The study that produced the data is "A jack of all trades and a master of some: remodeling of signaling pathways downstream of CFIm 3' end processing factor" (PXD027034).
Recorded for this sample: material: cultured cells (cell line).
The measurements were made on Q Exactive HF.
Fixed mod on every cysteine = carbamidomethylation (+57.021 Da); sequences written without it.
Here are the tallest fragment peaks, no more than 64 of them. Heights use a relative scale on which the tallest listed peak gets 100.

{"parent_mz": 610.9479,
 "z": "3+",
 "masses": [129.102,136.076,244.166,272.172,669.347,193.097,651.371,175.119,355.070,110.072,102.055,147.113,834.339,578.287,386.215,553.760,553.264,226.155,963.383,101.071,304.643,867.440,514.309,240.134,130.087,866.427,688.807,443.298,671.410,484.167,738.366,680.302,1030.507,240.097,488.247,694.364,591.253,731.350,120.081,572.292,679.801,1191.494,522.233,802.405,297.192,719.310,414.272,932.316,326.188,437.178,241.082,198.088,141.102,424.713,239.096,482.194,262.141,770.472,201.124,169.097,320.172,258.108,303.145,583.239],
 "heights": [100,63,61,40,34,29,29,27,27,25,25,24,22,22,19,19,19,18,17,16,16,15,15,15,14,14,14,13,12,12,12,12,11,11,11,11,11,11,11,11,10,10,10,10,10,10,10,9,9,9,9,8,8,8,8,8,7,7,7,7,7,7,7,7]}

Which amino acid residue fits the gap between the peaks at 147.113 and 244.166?
The observed gap, 97.053, agrees with the residue mass of proline (P), 97.053.

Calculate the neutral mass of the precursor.
1829.822 Da, which is the difference m/z − 1.00728 multiplied by 3.

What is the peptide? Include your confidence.
YRSDS[Phospho]QDEVEKGIPK [fairly confident, 95%] or YRS[Phospho]DSQDEVEKGIPK [doubtful, 5%]
Too few site-determining ions to place the modification firmly.

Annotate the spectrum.
y1-H2O at 129.102, Imm-Y at 136.076, y2 at 244.166, Imm-E at 102.055, y1 at 147.113, b7-H3PO4 at 834.339, precursor-H3PO4^3 at 578.287, y2-H2O at 226.155, b8-H3PO4 at 963.383, Imm-Q at 101.071, y1-NH3 at 130.087, b12-H3PO4^2 at 688.807, y6 at 671.410, b5-H3PO4 at 591.253, b10-H3PO4 at 1191.494, b4 at 522.233, b6-H3PO4 at 719.310, y4 at 414.272, b7 at 932.316, b8-H3PO4^2 at 482.194, y7 at 770.472, b2 at 320.172, b2-NH3 at 303.145

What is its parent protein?
Mitochondrial fission regulator 1 (MTFR1, Q15390), residues 286 to 300.

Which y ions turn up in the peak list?
y1, y2, y4, y6 and y7.